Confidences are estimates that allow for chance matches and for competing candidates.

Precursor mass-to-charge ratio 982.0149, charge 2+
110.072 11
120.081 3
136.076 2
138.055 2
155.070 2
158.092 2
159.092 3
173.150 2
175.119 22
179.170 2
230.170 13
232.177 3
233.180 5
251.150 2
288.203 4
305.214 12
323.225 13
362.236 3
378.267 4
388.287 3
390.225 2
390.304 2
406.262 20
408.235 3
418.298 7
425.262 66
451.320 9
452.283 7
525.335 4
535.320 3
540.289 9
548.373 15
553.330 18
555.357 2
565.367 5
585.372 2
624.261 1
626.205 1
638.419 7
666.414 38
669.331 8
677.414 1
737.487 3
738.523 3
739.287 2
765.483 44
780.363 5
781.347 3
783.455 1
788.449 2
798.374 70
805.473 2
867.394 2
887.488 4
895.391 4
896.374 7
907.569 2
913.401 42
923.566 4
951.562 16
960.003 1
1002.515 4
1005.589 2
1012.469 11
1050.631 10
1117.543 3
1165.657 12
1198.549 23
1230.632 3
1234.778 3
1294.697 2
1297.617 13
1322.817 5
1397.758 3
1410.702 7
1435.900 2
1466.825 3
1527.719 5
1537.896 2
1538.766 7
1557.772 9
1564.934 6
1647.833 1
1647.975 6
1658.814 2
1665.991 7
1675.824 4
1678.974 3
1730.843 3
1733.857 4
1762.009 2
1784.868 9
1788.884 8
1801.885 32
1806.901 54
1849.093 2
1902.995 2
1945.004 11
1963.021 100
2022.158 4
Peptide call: (tmtpro)-TFLVWVN(deam)EEDHLR, 0.99
Formula: C84[13C]7H136N20[15N]2O26 | Calculated monoisotopic mass: 1962.0172 Da | Mass error: -1.0 ppm | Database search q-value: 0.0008 | Protein: Creatine kinase M-type (CKM, A0A9F2QYM1) | Protein positions: 224-236 | Taxon: Python bivittatus | Stretches of unproven order: none
What each peak is: 110.072 (immonium H) | 120.081 (immonium F) | 158.092 (y1-NH3) | 159.092 (immonium W) | 175.119 (y1) | 251.150 (internal-HL) | 288.203 (y2) | 305.214 (cleaved tag) | 378.267 (a1) | 406.262 (b1) | 408.235 (y3-NH3) | 425.262 (y3) | 525.335 (a2) | 535.320 (b2-H2O) | 540.289 (y4) | 553.330 (b2) | 638.419 (a3) | 666.414 (b3) | 669.331 (y5) | 737.487 (a4) | 765.483 (b4) | 780.363 (y6-H2O) | 781.347 (y6-NH3) | 798.374 (y6) | 895.391 (y7-H2O) | 896.374 (y7-NH3) | 913.401 (y7) | 923.566 (a5) | 951.562 (b5) | 1012.469 (y8) | 1050.631 (b6) | 1165.657 (b7) | 1198.549 (y9) | 1294.697 (b8) | 1297.617 (y10) | 1410.702 (y11) | 1538.766 (b10) | 1557.772 (y12) | 1647.833 (a11) | 1658.814 (b11-NH3) | 1675.824 (b11) | 1963.021 (prec)

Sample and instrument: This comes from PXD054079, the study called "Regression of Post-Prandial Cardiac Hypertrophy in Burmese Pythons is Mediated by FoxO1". Source organism: Python bivittatus. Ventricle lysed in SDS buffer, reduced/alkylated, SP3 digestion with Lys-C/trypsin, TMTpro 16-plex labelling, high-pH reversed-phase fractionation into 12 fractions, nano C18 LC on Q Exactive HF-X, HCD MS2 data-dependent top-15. Recorded for this sample: material: heart ventricle tissue; mixed: pooled feeding timepoints (TMT multiplex). Cleaved with trypsin. The measurements were made on Q Exactive HF-X. Fragment peaks have been charge-reduced to 1+ wherever their charge could be determined.